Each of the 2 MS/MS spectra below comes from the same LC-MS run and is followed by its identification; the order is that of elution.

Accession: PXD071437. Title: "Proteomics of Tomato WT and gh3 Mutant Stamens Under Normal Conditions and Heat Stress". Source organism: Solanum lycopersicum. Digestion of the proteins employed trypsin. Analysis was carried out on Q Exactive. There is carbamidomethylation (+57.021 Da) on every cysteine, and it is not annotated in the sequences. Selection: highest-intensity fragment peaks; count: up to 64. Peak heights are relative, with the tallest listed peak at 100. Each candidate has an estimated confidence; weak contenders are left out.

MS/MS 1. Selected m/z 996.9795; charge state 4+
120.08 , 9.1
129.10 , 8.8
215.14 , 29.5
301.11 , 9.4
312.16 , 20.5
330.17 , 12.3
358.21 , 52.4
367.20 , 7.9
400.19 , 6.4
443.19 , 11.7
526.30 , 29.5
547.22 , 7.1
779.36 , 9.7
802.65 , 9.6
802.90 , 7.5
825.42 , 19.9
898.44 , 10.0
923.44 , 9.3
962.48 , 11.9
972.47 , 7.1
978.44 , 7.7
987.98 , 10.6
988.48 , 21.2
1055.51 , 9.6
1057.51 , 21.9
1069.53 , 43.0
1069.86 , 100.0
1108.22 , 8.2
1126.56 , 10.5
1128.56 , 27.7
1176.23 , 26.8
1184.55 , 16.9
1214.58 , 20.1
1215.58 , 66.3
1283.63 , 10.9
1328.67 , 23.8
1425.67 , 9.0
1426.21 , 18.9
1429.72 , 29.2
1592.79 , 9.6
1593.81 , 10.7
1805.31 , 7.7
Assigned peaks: 358.21 -> y4+; 526.30 -> y6+ +PA; 825.42 -> y9+ +GNQ; 1055.51 -> y11+ +TE; 1184.55 -> y12+ +E; 1283.63 -> y13+ +V; 1069.53 -> y30+++; 330.17 -> b3+ +EIS; 129.10 -> y1-H2O+; 962.48 -> y19-NH3++; 312.16 -> b3-H2O+; 443.19 -> b4-H2O+; 215.14 -> a2+; 301.11 -> int(EGN); 120.08 -> imm(F); 1069.86 -> y30+++ isotope
Shortlist:
#1 EISMFGNPPVFPAREEENVETEAKVETEGNQPAPGGK	probable, 90%
Modified residues: none | Molecular formula: C172H266N46O61S | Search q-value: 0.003 | Stretches of unproven order: E1-S3, M4-N7, P8-K24, T27-E28, G29-Q31, P32-A33, P34-K37

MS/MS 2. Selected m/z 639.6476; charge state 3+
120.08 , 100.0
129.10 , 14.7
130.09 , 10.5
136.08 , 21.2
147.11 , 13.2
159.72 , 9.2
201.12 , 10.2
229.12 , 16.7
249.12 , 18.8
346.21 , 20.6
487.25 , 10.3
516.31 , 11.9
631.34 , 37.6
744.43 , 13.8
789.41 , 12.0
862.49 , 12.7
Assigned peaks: 147.11 -> y1+ +K; 346.21 -> y3+ +AQ; 516.31 -> y5+ +AV; 631.34 -> y6+ +D; 744.43 -> y7+ +I; 129.10 -> y1-H2O+; 130.09 -> y1-NH3+; 249.12 -> a2+; 201.12 -> int(ID-CO); 229.12 -> int(ID); 120.08 -> imm(F); 136.08 -> imm(Y)
Shortlist:
#1 EFYLNTEEFIDAVAQK	probable, 90%
Modified residues: none | Molecular formula: C88H129N19O29 | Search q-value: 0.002 | Stretches of unproven order: E1-F9, A12-V13, A14-Q15